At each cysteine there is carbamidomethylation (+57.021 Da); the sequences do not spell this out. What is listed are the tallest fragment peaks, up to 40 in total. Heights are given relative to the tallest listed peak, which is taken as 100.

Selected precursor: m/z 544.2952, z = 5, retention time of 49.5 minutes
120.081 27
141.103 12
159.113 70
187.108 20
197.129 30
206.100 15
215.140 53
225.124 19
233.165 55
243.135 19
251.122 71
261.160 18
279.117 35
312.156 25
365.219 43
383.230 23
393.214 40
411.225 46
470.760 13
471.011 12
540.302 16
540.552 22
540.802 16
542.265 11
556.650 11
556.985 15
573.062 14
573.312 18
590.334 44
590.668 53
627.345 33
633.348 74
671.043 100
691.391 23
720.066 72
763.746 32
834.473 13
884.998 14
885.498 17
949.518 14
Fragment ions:
- y17^3+, 671.043
- y16^3+, 633.348
- y18^3+, 720.066
- int. MF-CO, 251.122
- int. SV-CO, 159.113
- int. FI-CO, 233.165
- a2, 215.140
- y15^3+ isotope, 590.668
- b4-H2O, 411.225
- y15^3+, 590.334
- int. MF, 279.117
- y19^3+, 763.746
- immonium F, 120.081
- b3-H2O, 312.156
- y11^2+, 691.391
- int. SV, 187.108
- b2, 243.135
- b2-H2O, 225.124
- int. FI, 261.160
- y15^2+ isotope, 885.498
- y14^3+ isotope, 556.985
- y15^2+, 884.998
- y16^2+, 949.518
- y14^2+, 834.473
- b5-H2O, 542.265
- y14^3+, 556.650
Best candidate: ELSVMFIETSAKTGYNVKQLFRR
Confidence in the match: fairly confident
Precursor error: +0.9 ppm; Matched intensity: 76%; Precursor neutral mass: 2716.440 Da

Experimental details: Sample organism: Homo sapiens. Proteins were subjected to digestion with trypsin. Fragmentation type: HCD.